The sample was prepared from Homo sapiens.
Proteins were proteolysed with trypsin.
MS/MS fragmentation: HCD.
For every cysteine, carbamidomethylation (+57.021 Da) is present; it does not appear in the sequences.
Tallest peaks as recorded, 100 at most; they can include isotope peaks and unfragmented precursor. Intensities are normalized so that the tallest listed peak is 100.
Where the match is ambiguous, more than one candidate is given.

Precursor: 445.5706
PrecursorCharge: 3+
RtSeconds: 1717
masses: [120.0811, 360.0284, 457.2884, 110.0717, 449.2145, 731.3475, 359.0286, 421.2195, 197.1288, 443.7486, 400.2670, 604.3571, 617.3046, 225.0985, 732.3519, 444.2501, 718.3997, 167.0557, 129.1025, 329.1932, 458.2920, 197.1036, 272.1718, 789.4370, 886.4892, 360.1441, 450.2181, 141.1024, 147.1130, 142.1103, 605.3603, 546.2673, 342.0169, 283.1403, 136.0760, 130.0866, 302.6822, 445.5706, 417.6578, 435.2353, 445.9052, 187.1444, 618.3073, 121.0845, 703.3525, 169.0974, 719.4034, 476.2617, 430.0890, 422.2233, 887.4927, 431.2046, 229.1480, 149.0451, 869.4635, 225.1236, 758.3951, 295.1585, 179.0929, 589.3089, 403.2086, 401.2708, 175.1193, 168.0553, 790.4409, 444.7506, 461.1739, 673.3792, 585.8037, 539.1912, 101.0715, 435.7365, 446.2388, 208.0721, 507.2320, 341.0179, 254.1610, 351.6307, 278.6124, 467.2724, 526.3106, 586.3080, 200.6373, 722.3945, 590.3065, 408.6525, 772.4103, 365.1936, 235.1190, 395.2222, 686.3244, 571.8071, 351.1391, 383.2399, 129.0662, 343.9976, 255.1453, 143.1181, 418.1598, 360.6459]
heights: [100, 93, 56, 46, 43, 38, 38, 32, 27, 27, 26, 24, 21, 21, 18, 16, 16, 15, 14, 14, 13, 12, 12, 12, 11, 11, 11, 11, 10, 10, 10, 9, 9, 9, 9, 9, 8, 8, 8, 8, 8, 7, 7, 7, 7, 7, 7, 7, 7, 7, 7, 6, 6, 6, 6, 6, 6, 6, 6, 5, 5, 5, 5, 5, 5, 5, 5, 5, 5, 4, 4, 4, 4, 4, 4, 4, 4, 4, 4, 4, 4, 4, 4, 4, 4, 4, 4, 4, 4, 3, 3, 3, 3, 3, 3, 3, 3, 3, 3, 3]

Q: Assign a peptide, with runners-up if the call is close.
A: (-17.03)-QLSHPANFGPRK (confidence 0.99)

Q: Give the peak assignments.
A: 101.0715 (imm Q); 110.0717 (imm H); 120.0811 (imm F); 121.0845 (imm F 13C); 129.1025 (y1-H2O+); 130.0866 (y1-NH3+); 141.1024 (int PA-CO); 147.1130 (y1+); 169.0974 (int PA); 197.1036 (int SH-CO); 197.1288 (a2+); 200.6373 (y3++); 225.0985 (int SH); 225.1236 (b2+); 229.1480 (y4++); 235.1190 (int HP); 254.1610 (int PR); 283.1403 (int PAN); 302.6822 (y5++); 383.2399 (y3-NH3+); 395.2222 (y7++); 400.2670 (y3+); 401.2708 (y3+ 13C); 421.2195 (a4+); 422.2233 (a4+ 13C); 431.2046 (b4-H2O+); 435.2353 (y8-NH3++); 435.7365 (y8-NH3++ 13C); 443.7486 (y8++); 444.2501 (y8++ 13C); 444.7506 (y8++ 13C2); 445.5706 (prec+++); 445.9052 (prec+++ 13C); 446.2388 (prec+++ 13C2); 449.2145 (b4+); 450.2181 (b4+ 13C); 457.2884 (y4+); 458.2920 (y4+ 13C); 546.2673 (b5+); 589.3089 (a6+); 604.3571 (y5+); 605.3603 (y5+ 13C); 617.3046 (b6+); 618.3073 (b6+ 13C); 703.3525 (a7+); 718.3997 (y6+); 719.4034 (y6+ 13C); 731.3475 (b7+); 732.3519 (b7+ 13C); 772.4103 (y7-NH3+); 789.4370 (y7+); 790.4409 (y7+ 13C); 869.4635 (y8-NH3+); 886.4892 (y8+); 887.4927 (y8+ 13C)

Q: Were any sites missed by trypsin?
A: Yes: after R11 (1 in all).

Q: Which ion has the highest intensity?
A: m/z 120.0811 corresponds to imm F, i.e. the immonium ion of phenylalanine.

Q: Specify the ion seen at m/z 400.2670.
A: The annotation at m/z 400.2670 is y3+, which stands for the last 3 residues (PRK), charge 1+.